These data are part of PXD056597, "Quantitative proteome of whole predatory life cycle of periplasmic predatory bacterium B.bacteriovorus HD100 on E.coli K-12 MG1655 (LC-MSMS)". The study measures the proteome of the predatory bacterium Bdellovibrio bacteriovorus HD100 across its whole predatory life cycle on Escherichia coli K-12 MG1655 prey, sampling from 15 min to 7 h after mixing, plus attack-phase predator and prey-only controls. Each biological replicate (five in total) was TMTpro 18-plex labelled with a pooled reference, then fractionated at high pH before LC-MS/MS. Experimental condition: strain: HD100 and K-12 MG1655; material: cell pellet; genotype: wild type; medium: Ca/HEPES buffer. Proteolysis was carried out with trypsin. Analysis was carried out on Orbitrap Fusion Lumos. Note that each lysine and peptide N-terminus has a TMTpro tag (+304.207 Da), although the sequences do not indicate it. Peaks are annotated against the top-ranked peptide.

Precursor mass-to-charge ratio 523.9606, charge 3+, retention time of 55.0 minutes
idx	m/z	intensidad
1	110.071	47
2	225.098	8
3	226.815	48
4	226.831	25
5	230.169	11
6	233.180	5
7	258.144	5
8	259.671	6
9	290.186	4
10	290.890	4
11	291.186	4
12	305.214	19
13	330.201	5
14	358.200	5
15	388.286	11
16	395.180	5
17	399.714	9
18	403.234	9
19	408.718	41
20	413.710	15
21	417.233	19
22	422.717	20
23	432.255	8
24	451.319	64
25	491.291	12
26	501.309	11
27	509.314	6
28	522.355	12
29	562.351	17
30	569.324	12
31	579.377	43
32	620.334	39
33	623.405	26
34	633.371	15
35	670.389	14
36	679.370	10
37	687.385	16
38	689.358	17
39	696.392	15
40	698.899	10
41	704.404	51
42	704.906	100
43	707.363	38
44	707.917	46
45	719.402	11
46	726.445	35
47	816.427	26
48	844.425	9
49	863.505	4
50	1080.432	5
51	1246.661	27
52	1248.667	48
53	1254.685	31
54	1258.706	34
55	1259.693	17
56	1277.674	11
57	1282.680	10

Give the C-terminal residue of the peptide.
Lysine (K).

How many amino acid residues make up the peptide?
A total of 7 residues.

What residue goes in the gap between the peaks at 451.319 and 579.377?
Measured gap 128.058 versus residue mass 128.059: a match to glutamine (Q).

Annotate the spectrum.
110.071 → H immonium
305.214 → tag ion
413.710 → b_4-18^2+
422.717 → b_4^2+
432.255 → y_4^2+
451.319 → y_1
491.291 → b_1
562.351 → y_2-17
579.377 → y_2
620.334 → b_2
679.370 → a_3
689.358 → b_3-18
707.363 → b_3
726.445 → y_3
816.427 → a_4
844.425 → b_4
863.505 → y_4

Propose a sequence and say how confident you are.
WESHFQK
ID confidence: very strong

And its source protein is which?
Putative transferase (Bd3156, Q6MIJ9), residues 136 to 142.

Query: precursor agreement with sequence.
+0.2 ppm, based on a calculated m/z of 523.9605.